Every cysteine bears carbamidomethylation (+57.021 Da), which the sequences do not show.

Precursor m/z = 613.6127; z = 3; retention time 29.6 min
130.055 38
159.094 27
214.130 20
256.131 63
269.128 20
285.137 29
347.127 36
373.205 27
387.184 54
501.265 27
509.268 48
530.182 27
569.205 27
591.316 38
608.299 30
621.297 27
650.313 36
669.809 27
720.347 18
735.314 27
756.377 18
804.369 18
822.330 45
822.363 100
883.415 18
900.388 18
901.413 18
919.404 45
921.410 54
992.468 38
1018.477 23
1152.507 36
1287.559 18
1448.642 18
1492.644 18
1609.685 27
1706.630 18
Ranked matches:
1. ATTVQWCAVSNSEEEK: 0.90
Modifications: only the fixed ones
Elemental formula: C76H119N21O30S
Theoretical neutral mass: 1837.8152 Da
Share of listed intensity explained: 38%
Bond coverage: 6 of 15
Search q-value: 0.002
Protein's organism: Mus musculus
Neutral mass: 1837.816 Da
Peak identities: 735.314 [y6]; 822.363 [y7]; 921.410 [y8]; 992.468 [y9]; 373.205 [b4]; 501.265 [b5]; 387.184 [y3-H2O]; 256.131 [b3-H2O]; 900.388 [b8-H2O]; 1287.559 [b12-H2O]; 159.094 [immonium W]

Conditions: Organism(s): Mus musculus. The study identifies urinary proteins that rise when proximal tubular endocytic uptake via megalin is lost. Urine from conditional megalin knockout mice was compared with control mice, and urine from cilastatin-treated C57BL/6J mice with vehicle-treated mice, with four mice per group and two injections per sample. Experimental condition: material: urine. Peptides were produced with trypsin as the protease. Mass spectrometer: TripleTOF 5600.